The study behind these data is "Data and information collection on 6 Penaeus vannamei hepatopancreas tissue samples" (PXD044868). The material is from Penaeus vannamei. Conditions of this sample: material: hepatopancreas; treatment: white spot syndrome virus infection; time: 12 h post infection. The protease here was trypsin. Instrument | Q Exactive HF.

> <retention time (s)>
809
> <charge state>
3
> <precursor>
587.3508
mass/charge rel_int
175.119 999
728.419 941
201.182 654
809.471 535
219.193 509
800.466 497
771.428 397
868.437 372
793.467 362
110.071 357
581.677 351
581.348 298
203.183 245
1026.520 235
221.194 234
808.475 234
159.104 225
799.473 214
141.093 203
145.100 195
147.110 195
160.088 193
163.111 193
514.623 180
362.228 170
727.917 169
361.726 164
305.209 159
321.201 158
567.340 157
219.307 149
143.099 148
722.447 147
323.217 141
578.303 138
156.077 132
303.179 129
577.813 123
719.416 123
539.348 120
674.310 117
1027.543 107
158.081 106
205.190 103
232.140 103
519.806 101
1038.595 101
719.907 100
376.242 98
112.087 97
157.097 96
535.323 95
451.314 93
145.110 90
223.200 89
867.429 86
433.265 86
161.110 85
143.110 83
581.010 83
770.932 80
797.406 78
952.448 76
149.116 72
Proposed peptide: [iTRAQ8plex]-GEK[iTRAQ8plex]DK[iTRAQ8plex]DR [0.75]; something else [0.25]
Measured neutral mass: 1759.031 Da
Fragment ions: R-NH3 immonium = 112.087; y1 = 175.119; cleaved tag = 305.209; y3^2 = 361.726; b1 = 362.228; b4^2 = 519.806; p-H2O^3 = 581.348; p-NH3^3 = 581.677; y3 = 722.447; b6^2 = 793.467; b4 = 1038.595